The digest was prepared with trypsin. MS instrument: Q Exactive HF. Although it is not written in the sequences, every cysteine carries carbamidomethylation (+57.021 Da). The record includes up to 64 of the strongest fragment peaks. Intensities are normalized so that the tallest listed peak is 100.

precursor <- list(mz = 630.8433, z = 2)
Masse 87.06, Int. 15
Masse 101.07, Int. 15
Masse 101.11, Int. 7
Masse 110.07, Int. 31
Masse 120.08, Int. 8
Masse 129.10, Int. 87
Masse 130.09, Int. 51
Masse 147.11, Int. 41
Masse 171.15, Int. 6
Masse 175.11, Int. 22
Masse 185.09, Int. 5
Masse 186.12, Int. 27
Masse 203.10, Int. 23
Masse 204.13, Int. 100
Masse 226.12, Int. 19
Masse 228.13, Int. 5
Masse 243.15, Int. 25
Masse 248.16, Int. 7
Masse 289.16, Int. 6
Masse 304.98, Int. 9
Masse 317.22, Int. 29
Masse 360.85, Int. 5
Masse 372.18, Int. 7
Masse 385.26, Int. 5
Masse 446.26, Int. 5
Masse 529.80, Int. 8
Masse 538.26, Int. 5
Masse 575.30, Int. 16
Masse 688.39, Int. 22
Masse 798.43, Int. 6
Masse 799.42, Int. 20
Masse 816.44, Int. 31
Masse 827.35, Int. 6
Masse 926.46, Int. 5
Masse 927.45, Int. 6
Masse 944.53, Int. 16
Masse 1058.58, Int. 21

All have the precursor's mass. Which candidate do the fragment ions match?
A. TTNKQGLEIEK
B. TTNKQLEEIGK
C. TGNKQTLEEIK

Answer: B
Matching b and y ions: 7 for A, 11 for B and 1 for C.

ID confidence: 99%
Peaks accounted for:
147.11	y1
204.13	y2
317.22	y3
446.26	y4
575.30	y5
688.39	y6
816.44	y7
944.53	y8
1058.58	y9
529.80	y9^2+
203.10	b2
129.10	y1-H2O
130.09	y1-NH3
186.12	y2-H2O
798.43	y7-H2O
799.42	y7-NH3
185.09	b2-H2O
926.46	b8-H2O
927.45	b8-NH3
175.11	a2
243.15	internal NK
372.18	internal LEE
87.06	immonium N
101.07	immonium Q
101.11	immonium K